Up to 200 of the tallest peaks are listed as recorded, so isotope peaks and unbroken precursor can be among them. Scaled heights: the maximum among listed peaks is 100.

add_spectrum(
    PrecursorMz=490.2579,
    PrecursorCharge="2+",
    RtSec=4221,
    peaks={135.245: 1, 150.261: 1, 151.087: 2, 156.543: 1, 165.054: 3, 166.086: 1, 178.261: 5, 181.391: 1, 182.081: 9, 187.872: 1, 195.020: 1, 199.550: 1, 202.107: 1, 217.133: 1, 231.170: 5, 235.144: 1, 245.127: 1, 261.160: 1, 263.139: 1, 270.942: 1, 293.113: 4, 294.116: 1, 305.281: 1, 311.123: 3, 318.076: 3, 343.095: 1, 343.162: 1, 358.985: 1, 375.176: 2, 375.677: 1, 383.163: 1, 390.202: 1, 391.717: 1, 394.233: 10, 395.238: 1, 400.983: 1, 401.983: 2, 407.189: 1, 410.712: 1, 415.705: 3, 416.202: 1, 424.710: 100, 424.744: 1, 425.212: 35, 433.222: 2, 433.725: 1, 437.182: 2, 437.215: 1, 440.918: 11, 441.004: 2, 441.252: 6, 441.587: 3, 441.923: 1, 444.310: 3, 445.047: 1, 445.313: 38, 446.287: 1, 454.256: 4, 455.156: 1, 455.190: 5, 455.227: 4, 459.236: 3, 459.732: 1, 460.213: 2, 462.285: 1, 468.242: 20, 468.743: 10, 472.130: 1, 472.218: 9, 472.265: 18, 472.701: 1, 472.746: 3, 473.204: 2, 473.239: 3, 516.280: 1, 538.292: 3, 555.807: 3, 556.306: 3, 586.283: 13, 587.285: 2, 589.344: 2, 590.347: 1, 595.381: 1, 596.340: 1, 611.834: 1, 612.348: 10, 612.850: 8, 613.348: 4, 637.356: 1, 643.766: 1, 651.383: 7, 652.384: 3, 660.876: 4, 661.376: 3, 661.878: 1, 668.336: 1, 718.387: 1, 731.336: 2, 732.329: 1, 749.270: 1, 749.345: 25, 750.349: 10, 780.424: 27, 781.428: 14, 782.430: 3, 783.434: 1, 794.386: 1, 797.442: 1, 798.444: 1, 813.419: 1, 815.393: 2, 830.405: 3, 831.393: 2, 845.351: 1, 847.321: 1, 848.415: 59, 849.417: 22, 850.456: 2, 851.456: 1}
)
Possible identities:
1) QVDVGSYVL, probability 0.99
PTMs: none; Formula: C44H70N10O15; Calculated mass: 978.5022 Da; Precursor mass error: -1.0 ppm; Intensity explained: 26%; Protein: Phosphatidylinositol 4-phosphate 3-kinase C2 domain-containing subunit alpha (PIK3C2A, O00443); Position in protein: 464-472; Neutral mass: 978.501 Da; Residues whose order the peaks leave open: Q1-D3, G5-S6
Assignments:
ion	m/z
b8	848.415
b7	749.345
b8 M+1	849.417
b6	586.283
y3	394.233
b7 M+1	750.349
y2	231.170
b8-H2O	830.405
y5	538.292
b8-NH3	831.393
b7-H2O	731.336
b6 M+1	587.285
b3	343.162
y3 M+1	395.238
internal-VGSY	407.189
y6	637.356

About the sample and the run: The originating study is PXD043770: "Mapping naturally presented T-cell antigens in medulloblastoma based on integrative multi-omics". The sample under study is from Homo sapiens. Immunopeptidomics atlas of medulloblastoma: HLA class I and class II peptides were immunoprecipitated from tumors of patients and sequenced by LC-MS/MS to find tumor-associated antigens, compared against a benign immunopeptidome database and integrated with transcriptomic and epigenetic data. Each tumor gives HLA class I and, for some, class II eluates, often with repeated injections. Sample details: material: brain tumor tissue; clinical group: medulloblastoma; extract: HLA class I immunoprecipitation (W6/32). Data were acquired on peptides that had not been treated with a protease. The measurements used Orbitrap Fusion Lumos as the mass spectrometer and CID for fragmentation.